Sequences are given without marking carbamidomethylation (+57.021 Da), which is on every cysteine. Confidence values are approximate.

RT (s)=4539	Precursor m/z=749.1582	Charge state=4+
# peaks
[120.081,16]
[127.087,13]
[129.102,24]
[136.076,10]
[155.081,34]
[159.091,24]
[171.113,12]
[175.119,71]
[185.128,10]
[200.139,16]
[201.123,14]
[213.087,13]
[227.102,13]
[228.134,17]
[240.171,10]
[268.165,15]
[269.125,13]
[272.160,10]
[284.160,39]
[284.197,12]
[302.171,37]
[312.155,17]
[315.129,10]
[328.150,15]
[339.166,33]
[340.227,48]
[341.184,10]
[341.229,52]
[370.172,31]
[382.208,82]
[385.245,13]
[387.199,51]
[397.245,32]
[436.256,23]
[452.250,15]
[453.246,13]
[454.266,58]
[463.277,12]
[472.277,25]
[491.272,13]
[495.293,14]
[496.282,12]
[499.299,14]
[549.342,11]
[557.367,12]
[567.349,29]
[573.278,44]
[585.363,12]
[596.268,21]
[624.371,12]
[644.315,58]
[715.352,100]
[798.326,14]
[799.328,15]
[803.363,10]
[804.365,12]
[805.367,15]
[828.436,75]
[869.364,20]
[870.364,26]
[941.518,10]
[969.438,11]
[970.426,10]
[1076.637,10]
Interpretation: GPNPETPEILKPDVIAPGLNILAAWPDR, 90%
Modifications: none | Formula: C137H217N35O40 | Precursor error: +0.5 ppm | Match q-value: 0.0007 | Precursor neutral mass: 2992.604 Da | Stretches of unproven order: G1-P2, P4-T6, P7-N20, P26-D27
Ions assigned: 127.087 [a2], 155.081 [b2], 159.091 [imm W], 175.119 [y1], 268.165 [internal PGL], 269.125 [b3], 284.197 [internal VIA], 312.155 [internal PDV], 328.150 [internal PET], 341.184 [internal KPD], 370.172 [y3-NH3], 382.208 [internal PGLN], 387.199 [y3], 454.266 [internal LKPD], 495.293 [internal PGLNI], 573.278 [y4], 596.268 [b6], 644.315 [y5], 715.352 [y6], 828.436 [y7], 941.518 [y8]

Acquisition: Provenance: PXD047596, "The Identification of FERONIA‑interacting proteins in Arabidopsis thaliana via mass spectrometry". The sample was prepared from Arabidopsis thaliana. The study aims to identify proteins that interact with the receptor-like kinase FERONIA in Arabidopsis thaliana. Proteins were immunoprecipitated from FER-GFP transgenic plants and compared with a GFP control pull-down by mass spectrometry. Proteins were cut into peptides with trypsin. The fragmentation method was HCD, and the measurements were made on Q Exactive HF-X.